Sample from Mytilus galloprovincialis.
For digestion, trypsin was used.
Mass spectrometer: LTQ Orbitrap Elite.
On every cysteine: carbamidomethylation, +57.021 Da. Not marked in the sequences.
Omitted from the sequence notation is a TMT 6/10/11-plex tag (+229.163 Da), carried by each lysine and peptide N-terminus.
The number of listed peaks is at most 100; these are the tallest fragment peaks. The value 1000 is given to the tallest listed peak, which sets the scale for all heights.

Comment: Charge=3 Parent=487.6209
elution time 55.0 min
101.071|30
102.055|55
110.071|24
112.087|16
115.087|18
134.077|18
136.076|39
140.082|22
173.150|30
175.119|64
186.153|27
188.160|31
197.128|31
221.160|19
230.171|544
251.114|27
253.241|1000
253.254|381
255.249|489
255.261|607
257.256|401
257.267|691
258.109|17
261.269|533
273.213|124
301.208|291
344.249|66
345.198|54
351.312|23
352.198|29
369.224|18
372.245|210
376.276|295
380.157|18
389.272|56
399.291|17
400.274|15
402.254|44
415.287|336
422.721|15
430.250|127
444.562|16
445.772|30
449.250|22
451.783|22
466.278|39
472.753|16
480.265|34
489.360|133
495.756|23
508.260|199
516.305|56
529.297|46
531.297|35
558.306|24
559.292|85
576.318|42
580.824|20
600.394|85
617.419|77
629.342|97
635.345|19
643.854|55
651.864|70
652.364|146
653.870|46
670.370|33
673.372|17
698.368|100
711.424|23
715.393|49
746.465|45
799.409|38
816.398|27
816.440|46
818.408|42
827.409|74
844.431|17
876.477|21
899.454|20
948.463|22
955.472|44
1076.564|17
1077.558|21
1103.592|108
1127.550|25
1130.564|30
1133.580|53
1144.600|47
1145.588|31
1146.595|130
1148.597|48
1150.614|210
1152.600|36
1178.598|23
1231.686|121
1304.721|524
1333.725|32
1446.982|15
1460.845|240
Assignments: y1 at 376.276, y2 at 489.360, y3 at 617.419, y4 at 746.465, y5^2+ at 451.783, y6^2+ at 516.305, y7^2+ at 580.824, b1 at 301.208, b2 at 430.250, b3 at 559.292, b4 at 715.393, b5 at 844.431, b5^2+ at 422.721, y3-17 at 600.394, b4-17 at 698.368, b5-17 at 827.409, b6-17 at 955.472, a1 at 273.213, a2 at 402.254, a3 at 531.297, a5 at 816.440, prec at 1460.845, immonium Q at 101.071, immonium E at 102.055, immonium R-17 at 112.087, tag ion at 230.171
Rank 1: AEEREQIK (0.99)
Modified residues: only the fixed ones
Theoretical neutral mass: 1459.8400 Da
Share of listed intensity explained: 25%
Neutral mass: 1459.841 Da